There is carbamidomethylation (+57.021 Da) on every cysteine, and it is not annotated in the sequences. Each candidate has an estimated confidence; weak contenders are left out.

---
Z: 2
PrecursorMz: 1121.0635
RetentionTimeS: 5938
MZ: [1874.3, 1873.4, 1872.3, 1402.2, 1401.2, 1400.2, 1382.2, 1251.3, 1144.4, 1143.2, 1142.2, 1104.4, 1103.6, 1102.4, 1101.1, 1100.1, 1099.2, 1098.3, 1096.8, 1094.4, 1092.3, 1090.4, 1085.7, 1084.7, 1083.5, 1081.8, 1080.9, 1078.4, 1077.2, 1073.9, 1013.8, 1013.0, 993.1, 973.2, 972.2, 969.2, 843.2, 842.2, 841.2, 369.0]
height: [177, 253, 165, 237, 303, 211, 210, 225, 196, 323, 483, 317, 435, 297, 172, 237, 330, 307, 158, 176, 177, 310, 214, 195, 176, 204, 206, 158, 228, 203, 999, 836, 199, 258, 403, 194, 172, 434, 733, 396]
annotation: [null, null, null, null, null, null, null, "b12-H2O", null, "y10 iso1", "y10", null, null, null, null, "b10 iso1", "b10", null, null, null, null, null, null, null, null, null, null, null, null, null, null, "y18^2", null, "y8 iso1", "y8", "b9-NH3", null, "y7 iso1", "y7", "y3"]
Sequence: ESPGGPWQFIGLMPLFDPPR, probability 90%
Chemical formula: C106H153N25O27S
Calculated mass: 2240.1088 Da
Precursor error: +1.6 ppm
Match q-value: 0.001
Stretches of unproven order: E1-S2, P3-I10, G11-L12, P14-D17, P18-R20

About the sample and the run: Proteolysis: trypsin. Fragmentation type: CID. The fragment scans are low resolution (about ±0.5 m/z).